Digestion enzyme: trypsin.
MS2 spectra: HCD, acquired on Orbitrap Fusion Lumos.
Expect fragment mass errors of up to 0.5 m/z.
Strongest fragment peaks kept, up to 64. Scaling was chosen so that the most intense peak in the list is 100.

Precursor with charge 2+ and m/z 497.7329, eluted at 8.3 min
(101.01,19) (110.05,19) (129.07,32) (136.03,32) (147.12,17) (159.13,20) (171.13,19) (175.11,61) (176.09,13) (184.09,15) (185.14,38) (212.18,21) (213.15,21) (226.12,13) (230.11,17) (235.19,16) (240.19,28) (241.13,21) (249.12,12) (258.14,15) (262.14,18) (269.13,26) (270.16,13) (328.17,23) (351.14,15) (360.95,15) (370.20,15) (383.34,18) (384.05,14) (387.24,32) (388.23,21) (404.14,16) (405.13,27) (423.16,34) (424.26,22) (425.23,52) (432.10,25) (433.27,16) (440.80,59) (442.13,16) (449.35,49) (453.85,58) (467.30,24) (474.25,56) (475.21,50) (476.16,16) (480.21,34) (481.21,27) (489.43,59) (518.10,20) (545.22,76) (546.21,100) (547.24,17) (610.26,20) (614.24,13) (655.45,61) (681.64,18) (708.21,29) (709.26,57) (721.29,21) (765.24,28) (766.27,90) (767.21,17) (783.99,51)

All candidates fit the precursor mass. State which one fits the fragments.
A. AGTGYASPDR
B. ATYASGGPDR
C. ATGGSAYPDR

Which one? A, AGTGYASPDR.

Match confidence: 99%
Annotated peaks: y5 (545.22); y1 (175.11); y4 (474.25); b2 (129.07); y3 (387.24); immonium Y (136.03); y6 (708.21); y7 (765.24); b4-H2O (269.13); b5-H2O (432.10); b3-H2O (212.18); a2 (101.01); y7++ (383.34); b3 (230.11); y3-NH3 (370.20)